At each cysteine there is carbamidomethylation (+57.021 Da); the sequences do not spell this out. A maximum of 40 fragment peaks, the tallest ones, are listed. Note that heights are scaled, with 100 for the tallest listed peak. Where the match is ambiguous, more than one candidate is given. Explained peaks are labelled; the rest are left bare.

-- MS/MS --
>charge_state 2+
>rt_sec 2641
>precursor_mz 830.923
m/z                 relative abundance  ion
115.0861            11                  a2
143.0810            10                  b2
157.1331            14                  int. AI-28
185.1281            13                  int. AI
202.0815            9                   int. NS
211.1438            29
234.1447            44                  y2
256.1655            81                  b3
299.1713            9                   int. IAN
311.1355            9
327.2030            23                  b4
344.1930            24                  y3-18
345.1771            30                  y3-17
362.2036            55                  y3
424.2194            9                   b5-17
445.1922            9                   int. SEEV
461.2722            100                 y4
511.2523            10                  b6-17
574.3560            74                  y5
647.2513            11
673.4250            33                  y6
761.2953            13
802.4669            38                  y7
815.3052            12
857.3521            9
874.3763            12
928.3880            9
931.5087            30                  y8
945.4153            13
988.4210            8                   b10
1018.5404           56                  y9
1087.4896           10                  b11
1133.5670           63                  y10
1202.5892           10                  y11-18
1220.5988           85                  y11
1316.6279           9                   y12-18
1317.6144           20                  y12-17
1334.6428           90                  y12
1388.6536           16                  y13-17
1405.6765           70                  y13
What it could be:
1. AAIANSDSEEVIVQSK 0.99
Modified residues: none
Formula: C69H117N19O28
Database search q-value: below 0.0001
Order not shown by the fragments: S15-K16

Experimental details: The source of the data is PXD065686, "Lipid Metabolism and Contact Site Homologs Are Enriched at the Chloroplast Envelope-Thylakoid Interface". Sample origin: Lathyrus oleraceus. Sample details: material: chloroplast membrane fraction; extract: sucrose gradient membrane fraction, in-gel tryptic digest. The peptides come from proteins digested with trypsin. Acquisition was done on Orbitrap Eclipse.